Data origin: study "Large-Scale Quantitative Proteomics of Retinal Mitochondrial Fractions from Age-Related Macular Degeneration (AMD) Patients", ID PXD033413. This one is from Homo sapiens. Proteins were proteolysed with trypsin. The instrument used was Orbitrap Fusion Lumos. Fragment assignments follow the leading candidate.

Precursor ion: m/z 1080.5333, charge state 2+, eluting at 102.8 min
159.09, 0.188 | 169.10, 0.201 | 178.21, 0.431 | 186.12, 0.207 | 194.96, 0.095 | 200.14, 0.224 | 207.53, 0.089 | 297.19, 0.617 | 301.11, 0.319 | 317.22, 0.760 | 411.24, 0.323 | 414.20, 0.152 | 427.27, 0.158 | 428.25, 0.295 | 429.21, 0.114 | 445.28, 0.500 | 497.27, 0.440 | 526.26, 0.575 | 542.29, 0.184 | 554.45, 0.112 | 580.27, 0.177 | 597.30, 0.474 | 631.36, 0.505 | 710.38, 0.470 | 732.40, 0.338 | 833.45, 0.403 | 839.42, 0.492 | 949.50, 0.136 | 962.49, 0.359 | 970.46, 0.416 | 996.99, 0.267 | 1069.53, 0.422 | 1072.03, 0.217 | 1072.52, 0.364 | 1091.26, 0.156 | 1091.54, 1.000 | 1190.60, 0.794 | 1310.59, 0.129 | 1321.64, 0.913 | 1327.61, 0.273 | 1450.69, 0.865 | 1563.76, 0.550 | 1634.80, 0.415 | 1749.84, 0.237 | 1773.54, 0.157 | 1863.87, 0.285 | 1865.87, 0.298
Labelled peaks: 317.22 = y(3) | 445.28 = y(4) | 631.36 = y(5) | 732.40 = y(6) | 833.45 = y(7) | 962.49 = y(8) | 1091.54 = y(9) | 1190.60 = y(10) | 1321.64 = y(11) | 1450.69 = y(12) | 1563.76 = y(13) | 1634.80 = y(14) | 1749.84 = y(15) | 1863.87 = y(16) | 169.10 = b(2) | 297.19 = b(3) | 411.24 = b(4) | 526.26 = b(5) | 597.30 = b(6) | 710.38 = b(7) | 839.42 = b(8) | 970.46 = b(9) | 1069.53 = b(10) | 1327.61 = b(12) | 427.27 = y(4)-H2O | 428.25 = y(4)-NH3 | 580.27 = b(6)-NH3 | 1310.59 = b(12)-NH3 | 1072.03 = p-NH3(2+) | 200.14 = int. AK | 301.11 = int. NDA | 414.20 = int. NDAL | 429.21 = int. AKND | 159.09 = imm. W
Top candidate: PAKNDALEMVEETTWQGLK - 98%
PTMs: none
Theoretical neutral mass: 2159.0569 Da
Precursor error: -2.2 ppm
Share of listed intensity explained: 83%
Bonds covered: 15 of 18
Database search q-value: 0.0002
From protein: Very long-chain specific acyl-CoA dehydrogenase, mitochondrial (ACADVL, P49748)
Precursor neutral mass: 2159.052 Da